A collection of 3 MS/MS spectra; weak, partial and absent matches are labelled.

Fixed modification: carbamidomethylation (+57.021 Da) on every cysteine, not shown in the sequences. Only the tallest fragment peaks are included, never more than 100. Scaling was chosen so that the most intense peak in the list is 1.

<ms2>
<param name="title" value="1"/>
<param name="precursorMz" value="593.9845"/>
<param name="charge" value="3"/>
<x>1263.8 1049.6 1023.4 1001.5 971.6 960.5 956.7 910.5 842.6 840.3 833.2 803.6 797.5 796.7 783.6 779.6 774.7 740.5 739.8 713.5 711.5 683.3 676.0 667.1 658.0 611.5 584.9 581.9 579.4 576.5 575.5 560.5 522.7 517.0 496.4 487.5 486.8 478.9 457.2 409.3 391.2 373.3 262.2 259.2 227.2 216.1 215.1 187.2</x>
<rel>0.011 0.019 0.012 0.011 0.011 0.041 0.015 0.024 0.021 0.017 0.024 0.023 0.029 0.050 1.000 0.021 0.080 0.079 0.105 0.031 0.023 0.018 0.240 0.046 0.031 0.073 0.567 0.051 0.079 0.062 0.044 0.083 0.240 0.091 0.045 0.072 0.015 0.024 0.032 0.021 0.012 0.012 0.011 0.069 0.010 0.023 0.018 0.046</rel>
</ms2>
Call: TLSKETEVIFDWRR 99%
Calculated mass: 1778.9315 Da
Mass error: +0.1 ppm
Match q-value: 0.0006
Species: Staphylococcus aureus
Assignments:
* 187.2 = a2
* 215.1 = b2
* 259.2 = y3^2
* 496.4 = y7^2
* 522.7 = y12^3
* 560.5 = y13^3
* 611.5 = y9^2
* 667.1 = y10-H2O^2
* 676.0 = y10^2
* 739.8 = y11^2
* 774.7 = y12-H2O^2
* 783.6 = y12^2
* 803.6 = b13^2
* 1001.5 = b9

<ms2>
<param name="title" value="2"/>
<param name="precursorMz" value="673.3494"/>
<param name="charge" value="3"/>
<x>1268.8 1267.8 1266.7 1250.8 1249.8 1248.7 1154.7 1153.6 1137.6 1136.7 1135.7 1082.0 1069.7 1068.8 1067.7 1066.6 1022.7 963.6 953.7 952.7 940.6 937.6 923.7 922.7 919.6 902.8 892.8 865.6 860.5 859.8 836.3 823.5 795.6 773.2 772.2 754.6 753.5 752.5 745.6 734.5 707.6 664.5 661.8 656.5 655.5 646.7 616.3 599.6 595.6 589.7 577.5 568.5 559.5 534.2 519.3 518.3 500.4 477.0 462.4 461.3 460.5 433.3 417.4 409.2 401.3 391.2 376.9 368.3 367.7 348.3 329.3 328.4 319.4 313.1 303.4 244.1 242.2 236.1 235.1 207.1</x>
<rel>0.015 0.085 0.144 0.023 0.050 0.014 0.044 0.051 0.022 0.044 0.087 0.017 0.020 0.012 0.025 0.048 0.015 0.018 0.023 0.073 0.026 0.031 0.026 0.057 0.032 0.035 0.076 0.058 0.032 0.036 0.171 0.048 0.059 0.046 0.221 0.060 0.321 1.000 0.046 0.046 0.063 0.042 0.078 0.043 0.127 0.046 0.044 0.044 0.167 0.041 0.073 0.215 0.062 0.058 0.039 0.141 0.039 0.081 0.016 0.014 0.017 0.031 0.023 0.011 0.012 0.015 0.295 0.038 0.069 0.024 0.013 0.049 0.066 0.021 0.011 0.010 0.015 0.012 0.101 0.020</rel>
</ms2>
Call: YALKEAFNESIPHTIER 50%; YALKEAFNESIPHTLER 50%
These differ only by I and L, which have the same mass.
Assignments, taking the likeliest candidate:
* 235.1 = b2
* 348.3 = b3
* 376.9 = y6^2
* 417.4 = y3
* 477.0 = y8^2
* 500.4 = y4-H2O
* 518.3 = y4
* 519.3 = y4 isotope
* 568.5 = b10-H2O^2
* 595.6 = y15^3
* 655.5 = y5
* 656.5 = y5 isotope
* 707.6 = y12^2
* 734.5 = y6-H2O
* 752.5 = y6
* 753.5 = y6 isotope
* 772.2 = y13^2
* 823.5 = b7
* 836.3 = y14^2
* 865.6 = y7
* 892.8 = y15^2
* 922.7 = b16^2
* 937.6 = b8
* 952.7 = y8
* 953.7 = y8 isotope
* 1066.6 = b9
* 1067.7 = b9 isotope
* 1135.7 = b10-H2O
* 1136.7 = b10-H2O isotope
* 1153.6 = b10
* 1154.7 = b10 isotope
* 1266.7 = b11
* 1267.8 = b11 isotope

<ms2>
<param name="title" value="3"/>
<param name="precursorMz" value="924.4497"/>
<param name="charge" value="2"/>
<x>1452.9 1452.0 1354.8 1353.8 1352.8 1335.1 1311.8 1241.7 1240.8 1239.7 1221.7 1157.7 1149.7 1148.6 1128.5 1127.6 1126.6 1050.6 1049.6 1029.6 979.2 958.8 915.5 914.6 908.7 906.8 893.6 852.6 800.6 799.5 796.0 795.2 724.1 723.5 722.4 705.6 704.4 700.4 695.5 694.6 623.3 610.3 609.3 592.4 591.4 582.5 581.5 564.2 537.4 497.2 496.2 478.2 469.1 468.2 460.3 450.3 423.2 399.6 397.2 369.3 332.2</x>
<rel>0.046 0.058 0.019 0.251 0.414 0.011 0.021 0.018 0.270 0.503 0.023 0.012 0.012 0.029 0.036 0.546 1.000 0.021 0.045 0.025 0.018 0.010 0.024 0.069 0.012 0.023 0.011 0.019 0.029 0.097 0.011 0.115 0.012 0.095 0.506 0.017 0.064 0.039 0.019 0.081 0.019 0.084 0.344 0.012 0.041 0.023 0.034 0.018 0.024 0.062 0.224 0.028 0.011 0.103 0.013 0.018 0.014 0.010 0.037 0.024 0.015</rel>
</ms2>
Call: SGDHVILPDDVYGGTFR 99%
Calculated mass: 1846.8850 Da
Mass error: -0.1 ppm
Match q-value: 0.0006
Species: Staphylococcus aureus
Assignments:
* 369.3 = a4
* 397.2 = b4
* 468.2 = a5
* 478.2 = b5-H2O
* 496.2 = b5
* 497.2 = b5 isotope
* 537.4 = y5
* 581.5 = a6
* 591.4 = b6-H2O
* 592.4 = b6-H2O isotope
* 609.3 = b6
* 610.3 = b6 isotope
* 694.6 = a7
* 700.4 = y6
* 704.4 = b7-H2O
* 705.6 = b7-H2O isotope
* 722.4 = b7
* 723.5 = b7 isotope
* 795.2 = y14^2
* 799.5 = y7
* 800.6 = y7 isotope
* 914.6 = y8
* 1029.6 = y9
* 1049.6 = b10
* 1050.6 = b10 isotope
* 1126.6 = y10
* 1127.6 = y10 isotope
* 1148.6 = b11
* 1149.7 = b11 isotope
* 1221.7 = y11-H2O
* 1239.7 = y11
* 1240.8 = y11 isotope
* 1311.8 = b12
* 1352.8 = y12
* 1353.8 = y12 isotope
* 1452.0 = y13
* 1452.9 = y13 isotope

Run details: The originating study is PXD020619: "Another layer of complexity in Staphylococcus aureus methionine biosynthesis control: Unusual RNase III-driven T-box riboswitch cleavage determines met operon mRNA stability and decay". The biological source of the sample is Staphylococcus aureus subsp. aureus str. Newman. The study examines how a T-box riboswitch and RNase III/RNase J-mediated RNA decay control the methionine biosynthesis operon metICFE-mdh in Staphylococcus aureus. For proteomics, bacteria grown in chemically defined medium without methionine were given methionine and sampled over time, both for label-free protein quantification and for protein half-life determination by a SILAC-style heavy/light arginine and lysine medium switch. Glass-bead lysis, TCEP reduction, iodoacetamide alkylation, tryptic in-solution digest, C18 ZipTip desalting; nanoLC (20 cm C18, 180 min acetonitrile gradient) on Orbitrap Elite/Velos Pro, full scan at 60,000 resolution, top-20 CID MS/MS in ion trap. Protease: trypsin. MS2 resolution: low (0.5 m/z tolerance).